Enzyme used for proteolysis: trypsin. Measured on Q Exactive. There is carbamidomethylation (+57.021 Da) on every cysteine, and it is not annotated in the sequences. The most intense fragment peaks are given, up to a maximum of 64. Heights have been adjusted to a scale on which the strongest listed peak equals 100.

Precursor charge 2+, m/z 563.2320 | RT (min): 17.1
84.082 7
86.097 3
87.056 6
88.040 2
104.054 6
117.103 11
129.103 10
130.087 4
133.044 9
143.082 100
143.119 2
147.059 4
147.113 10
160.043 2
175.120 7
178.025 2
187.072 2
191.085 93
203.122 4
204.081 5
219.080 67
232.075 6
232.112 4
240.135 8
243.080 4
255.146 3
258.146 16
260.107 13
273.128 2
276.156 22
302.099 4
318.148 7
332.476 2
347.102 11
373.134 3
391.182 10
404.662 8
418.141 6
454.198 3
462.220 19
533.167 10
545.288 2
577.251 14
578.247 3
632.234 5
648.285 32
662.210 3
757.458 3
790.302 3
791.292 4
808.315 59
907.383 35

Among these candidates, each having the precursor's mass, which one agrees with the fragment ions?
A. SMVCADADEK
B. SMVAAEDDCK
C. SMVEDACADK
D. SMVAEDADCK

Select A (SMVCADADEK). Tally of matched b and y ions: 12 for A, 7 for B, 7 for C and 7 for D.

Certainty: 0.99
Marked peaks: 191.085 [a2], 219.080 [b2], 808.315 [y7], 907.383 [y8], 648.285 [y6], 276.156 [y2], 462.220 [y4], 258.146 [y2-H2O], 577.251 [y5], 260.107 [internal-VC], 347.102 [internal-CAD], 147.113 [y1], 129.103 [y1-H2O], 391.182 [y3], 133.044 [C(cam) immonium], 404.662 [y7^2+], 84.082 [K-NH3 immonium], 318.148 [b3], 232.075 [internal-CA], 418.141 [internal-CADA], 104.054 [M immonium], 204.081 [internal-CA-CO], 791.292 [y7-NH3], 232.112 [internal-VC-CO], 130.087 [y1-NH3], 302.099 [internal-DAD], 373.134 [internal-ADAD], 454.198 [y8^2+], 790.302 [y7-H2O], 187.072 [internal-AD], 88.040 [D immonium]